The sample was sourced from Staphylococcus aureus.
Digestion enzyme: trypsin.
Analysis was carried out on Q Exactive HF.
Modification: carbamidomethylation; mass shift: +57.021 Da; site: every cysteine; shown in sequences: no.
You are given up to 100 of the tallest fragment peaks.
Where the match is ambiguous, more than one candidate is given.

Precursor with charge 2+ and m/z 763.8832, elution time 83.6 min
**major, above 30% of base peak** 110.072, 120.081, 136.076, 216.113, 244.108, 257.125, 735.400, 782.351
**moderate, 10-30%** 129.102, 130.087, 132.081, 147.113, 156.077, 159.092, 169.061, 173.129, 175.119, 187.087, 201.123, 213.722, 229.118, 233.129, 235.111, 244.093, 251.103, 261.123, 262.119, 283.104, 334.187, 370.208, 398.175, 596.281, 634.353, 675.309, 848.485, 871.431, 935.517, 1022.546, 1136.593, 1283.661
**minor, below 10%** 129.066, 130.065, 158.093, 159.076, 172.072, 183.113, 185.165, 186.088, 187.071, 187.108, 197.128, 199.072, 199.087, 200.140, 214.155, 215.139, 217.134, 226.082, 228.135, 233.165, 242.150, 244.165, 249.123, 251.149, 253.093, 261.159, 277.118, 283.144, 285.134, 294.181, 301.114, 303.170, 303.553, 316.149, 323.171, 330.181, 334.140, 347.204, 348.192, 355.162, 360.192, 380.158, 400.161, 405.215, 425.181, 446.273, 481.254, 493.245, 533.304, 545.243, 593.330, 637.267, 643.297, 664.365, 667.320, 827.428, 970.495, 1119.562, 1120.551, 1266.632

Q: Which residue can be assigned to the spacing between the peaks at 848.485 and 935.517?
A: That is a gap of 87.032, so it matches serine (S) (residue mass 87.032).

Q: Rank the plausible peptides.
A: GWFNSSITTSVATR
Confidence in the match: firm

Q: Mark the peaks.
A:
y1 175.12
y3 347.20
y4 446.27
y5 533.30
y6 634.35
y7 735.40
y8 848.49
y9 935.52
y10 1022.55
y11 1136.59
y12 1283.66
b2 244.11
y1-NH3 158.09
y3-NH3 330.18
y11-NH3 1119.56
y12-NH3 1266.63
a2 216.11
imm F 120.08
imm W 159.09

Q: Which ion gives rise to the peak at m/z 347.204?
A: m/z 347.204 represents y3, namely the last 3 residues (ATR), charge 1+.

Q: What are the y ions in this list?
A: y1, y3, y4, y5, y6, y7, y8, y9, y10, y11 and y12.

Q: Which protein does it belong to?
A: Isoleucine--tRNA ligase (ileS, P41972), residues 561 to 574; it is shared, with other genes numbering 2.